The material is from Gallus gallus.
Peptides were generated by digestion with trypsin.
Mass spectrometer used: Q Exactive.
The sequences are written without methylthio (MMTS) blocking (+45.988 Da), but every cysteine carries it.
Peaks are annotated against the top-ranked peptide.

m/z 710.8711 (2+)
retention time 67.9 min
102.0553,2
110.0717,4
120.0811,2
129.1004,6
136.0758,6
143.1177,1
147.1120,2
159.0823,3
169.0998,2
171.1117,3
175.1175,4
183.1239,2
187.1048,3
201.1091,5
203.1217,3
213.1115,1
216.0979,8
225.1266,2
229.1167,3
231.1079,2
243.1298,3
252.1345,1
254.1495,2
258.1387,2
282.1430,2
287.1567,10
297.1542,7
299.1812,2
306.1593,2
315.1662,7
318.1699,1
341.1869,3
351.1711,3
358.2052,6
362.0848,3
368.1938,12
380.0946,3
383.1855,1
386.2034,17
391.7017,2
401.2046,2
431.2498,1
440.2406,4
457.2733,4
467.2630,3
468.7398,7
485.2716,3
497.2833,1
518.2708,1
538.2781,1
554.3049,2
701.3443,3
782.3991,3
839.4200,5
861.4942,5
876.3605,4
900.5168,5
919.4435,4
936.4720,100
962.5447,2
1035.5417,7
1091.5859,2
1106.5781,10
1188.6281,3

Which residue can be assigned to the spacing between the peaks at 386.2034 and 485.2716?
Between the peaks lies a gap of 99.0682, matching valine (V), for which the residue mass is 99.0684.

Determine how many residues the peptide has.
16 amino acid residues.

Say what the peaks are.
175.1175 (y1 +R), 497.2833 (y5), 554.3049 (y6 +G), 782.3991 (y8 +PM), 391.7017 (y8 2+), 839.4200 (y9 +G), 936.4720 (y10 +P), 468.7398 (y10 2+), 1035.5417 (y11 +V), 518.2708 (y11 2+), 1106.5781 (y12 +A), 216.0979 (b3 +SAG), 315.1662 (b4 +V), 386.2034 (b5 +A), 485.2716 (b6 +V), 383.1855 (y8-NH3 2+), 919.4435 (y10-NH3), 1188.6281 (y13-NH3), 297.1542 (b4-H2O), 368.1938 (b5-H2O), 467.2630 (b6-H2O), 457.2733 (a6), 143.1177 (internal VA-CO), 171.1117 (internal VA), 252.1345 (internal PGP), 254.1495 (internal VPG)

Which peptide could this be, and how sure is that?
  SAGVAVPGPMGPAGPR 0.99

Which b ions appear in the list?
b3, b4, b5 and b6.

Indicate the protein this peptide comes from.
Collagen alpha-1(I) chain (COL1A1, P02457), residues 161 to 176.

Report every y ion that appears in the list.
y1, y5, y6, y8, y9, y10, y11 and y12.